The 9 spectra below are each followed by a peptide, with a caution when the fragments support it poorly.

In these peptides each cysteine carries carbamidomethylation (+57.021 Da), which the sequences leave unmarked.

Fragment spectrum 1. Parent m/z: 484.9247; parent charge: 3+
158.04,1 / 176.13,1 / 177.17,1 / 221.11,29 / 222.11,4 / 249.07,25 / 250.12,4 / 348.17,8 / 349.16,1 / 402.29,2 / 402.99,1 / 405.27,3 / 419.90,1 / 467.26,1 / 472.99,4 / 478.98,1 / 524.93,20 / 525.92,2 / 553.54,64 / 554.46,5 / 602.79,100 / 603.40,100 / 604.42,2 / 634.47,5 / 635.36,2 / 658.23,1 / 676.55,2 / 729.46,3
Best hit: unknown

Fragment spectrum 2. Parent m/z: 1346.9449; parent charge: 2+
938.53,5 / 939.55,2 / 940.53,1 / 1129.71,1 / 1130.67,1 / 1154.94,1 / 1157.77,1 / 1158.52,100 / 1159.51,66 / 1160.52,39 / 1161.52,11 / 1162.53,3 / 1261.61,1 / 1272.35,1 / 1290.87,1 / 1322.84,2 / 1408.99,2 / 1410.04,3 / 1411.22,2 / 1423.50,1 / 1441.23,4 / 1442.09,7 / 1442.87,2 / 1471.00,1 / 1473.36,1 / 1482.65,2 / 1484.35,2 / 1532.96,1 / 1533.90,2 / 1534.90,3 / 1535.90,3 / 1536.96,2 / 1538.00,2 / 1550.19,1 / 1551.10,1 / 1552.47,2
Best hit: not identified

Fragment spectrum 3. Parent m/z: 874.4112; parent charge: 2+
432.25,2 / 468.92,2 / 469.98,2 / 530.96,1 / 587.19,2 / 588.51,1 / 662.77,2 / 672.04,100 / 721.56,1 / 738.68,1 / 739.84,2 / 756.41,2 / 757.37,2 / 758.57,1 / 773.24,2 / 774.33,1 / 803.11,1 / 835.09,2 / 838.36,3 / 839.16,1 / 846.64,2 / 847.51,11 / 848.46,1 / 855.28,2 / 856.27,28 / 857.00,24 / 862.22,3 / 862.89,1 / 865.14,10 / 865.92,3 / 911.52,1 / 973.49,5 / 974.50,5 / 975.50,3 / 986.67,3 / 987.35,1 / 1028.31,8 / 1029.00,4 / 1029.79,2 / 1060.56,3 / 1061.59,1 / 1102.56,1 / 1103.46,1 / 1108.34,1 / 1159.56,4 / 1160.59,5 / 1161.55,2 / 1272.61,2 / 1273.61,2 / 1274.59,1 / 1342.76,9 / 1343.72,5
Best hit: unassigned

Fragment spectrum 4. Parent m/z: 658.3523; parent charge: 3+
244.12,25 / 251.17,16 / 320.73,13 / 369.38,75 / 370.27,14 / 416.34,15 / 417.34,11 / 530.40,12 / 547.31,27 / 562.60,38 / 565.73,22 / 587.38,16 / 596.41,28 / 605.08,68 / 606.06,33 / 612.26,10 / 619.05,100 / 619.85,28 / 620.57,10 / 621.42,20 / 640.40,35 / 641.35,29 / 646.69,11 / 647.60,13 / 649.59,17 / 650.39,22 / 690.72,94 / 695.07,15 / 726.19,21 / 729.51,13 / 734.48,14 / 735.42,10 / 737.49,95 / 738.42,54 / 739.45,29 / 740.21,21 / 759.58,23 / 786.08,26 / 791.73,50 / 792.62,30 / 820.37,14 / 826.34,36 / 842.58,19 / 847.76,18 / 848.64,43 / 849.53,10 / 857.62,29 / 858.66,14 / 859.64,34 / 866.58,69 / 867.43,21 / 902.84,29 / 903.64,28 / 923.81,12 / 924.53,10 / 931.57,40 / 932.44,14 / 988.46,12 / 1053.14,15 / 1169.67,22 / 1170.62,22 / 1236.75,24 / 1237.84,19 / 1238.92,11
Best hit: DYIMQVVHHLPPPLSAR
Certainty: 95%
Runners-up: none
Precursor error: -0.1 ppm
Residues the ladder does not order: D1-I3, Q5-V6, V7-L10, P12-R17
Matched peaks: y6 = 640.40, y6^2 = 320.73, y7 = 737.49, y11^2 = 612.26, y13^2 = 726.19, y14^2 = 791.73, b10 = 1236.75, b10^2 = 619.05, a2 = 251.17, b9^2 or y10^2 = 562.60, y7 M+1 = 738.42, b10 M+1 = 1237.84

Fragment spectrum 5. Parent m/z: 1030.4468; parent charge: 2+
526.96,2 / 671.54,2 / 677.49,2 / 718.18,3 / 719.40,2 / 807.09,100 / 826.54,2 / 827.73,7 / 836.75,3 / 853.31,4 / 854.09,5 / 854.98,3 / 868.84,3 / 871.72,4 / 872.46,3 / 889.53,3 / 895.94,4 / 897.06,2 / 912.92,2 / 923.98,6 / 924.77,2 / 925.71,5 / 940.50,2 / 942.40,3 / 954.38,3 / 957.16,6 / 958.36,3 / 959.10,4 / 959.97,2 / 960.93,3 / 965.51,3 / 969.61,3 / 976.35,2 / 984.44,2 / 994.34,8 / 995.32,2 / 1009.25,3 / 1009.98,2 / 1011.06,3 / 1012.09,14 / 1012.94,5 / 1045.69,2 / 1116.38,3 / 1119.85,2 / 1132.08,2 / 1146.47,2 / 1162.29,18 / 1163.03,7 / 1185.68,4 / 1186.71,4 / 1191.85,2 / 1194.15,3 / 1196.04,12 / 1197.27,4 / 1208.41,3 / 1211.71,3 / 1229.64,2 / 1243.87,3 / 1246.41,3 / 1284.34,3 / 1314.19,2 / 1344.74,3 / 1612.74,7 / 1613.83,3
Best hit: unknown

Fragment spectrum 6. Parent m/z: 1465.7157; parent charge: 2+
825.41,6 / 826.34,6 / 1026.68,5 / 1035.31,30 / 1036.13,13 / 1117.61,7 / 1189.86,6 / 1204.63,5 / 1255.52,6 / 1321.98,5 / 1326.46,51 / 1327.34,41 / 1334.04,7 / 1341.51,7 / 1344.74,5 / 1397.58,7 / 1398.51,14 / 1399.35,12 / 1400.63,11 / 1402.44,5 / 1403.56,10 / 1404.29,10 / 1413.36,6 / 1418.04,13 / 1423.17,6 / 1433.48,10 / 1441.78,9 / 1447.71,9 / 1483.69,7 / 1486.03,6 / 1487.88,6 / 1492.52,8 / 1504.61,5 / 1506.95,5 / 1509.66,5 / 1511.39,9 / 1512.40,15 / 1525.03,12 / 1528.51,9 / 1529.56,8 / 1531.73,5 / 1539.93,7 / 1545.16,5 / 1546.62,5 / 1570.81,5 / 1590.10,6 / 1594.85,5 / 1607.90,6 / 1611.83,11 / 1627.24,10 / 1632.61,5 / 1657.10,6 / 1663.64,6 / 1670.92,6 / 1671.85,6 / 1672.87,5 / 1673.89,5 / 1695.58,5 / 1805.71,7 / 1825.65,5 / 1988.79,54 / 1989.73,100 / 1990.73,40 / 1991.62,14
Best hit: unknown

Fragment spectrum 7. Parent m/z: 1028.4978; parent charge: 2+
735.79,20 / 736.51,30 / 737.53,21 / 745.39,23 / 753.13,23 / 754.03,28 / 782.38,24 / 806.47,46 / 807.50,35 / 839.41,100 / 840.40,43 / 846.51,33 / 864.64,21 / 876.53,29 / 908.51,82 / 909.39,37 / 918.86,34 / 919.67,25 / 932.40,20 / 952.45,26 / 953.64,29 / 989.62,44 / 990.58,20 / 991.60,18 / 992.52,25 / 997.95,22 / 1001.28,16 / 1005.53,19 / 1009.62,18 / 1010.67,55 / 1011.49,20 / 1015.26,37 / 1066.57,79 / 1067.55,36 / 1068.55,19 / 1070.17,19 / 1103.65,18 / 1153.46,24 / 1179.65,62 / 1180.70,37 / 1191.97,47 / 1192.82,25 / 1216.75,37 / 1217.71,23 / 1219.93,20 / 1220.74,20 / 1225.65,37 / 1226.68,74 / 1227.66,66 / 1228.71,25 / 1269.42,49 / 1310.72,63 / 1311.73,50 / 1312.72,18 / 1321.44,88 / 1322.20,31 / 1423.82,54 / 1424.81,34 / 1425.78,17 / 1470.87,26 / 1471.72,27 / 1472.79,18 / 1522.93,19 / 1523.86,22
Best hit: no peptide assigned

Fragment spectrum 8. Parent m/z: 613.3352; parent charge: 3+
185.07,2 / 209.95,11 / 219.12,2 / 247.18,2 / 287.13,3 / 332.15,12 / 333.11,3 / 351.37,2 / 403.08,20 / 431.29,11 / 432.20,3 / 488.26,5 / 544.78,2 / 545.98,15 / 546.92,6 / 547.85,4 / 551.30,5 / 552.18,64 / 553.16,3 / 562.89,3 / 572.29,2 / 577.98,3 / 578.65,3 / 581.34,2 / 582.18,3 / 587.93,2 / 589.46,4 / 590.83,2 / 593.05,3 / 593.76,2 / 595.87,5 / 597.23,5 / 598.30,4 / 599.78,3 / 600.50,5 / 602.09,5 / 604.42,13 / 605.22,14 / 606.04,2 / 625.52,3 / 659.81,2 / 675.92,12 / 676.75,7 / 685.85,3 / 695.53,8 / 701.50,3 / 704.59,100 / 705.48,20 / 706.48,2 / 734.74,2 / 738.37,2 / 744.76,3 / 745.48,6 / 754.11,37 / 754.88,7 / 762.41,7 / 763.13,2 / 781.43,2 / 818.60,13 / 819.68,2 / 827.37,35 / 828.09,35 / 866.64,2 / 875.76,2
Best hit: none found

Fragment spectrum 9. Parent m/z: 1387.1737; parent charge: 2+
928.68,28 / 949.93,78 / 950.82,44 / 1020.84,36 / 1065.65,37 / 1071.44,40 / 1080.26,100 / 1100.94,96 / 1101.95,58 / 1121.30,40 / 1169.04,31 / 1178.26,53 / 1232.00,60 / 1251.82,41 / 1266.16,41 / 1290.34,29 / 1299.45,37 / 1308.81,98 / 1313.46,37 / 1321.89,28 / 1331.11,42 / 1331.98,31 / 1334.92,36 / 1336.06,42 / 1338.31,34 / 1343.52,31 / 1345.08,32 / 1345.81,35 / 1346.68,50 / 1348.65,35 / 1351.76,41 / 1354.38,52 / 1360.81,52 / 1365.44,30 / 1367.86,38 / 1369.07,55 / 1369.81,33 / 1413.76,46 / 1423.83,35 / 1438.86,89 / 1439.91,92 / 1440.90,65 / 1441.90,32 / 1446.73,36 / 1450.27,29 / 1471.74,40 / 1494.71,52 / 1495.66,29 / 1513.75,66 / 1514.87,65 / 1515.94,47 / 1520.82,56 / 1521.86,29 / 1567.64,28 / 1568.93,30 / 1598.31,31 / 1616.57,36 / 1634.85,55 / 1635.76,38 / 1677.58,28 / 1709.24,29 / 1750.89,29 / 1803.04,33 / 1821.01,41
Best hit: (+42.01)-SAAFPVPQIADNPDGWGPCSVPAHLK
Certainty: 85%
Runners-up: none
Precursor error: -0.0 ppm
Residues the ladder does not order: S1-F4, P5-V6, P7-I9, A10-D11, G17-K26
Matched peaks: y10 = 1065.65, y11 = 1251.82, y12 = 1308.81, y13 = 1423.83, y14 = 1520.82, y15 = 1634.85, y17 = 1821.01, y20^2 = 1080.26, y22^2 = 1178.26, y14 M+1 = 1521.86, y15 M+1 = 1635.76

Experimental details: The biological material was derived from Chlamydomonas reinhardtii. The enzyme used for digestion was trypsin. Fragment tolerance: 0.5 m/z.